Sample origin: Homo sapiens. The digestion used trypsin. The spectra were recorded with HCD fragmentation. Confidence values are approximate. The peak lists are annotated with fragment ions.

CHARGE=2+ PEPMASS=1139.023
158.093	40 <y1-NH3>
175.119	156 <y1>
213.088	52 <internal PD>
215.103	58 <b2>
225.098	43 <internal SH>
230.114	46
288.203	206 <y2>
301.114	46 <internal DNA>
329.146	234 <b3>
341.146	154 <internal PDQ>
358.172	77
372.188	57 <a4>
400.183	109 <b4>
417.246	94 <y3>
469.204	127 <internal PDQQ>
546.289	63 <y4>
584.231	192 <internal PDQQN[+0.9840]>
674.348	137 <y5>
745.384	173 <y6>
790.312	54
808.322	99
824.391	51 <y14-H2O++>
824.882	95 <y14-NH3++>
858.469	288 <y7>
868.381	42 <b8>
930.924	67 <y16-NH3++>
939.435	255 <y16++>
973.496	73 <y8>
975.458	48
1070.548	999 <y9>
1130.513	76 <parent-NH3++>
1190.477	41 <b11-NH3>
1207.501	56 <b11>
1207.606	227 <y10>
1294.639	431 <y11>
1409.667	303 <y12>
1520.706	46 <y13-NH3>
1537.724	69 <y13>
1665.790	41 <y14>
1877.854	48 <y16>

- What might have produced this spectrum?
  {"VDNAPDQQN[+0.9840]SHPDLAQEEIR": "confident"}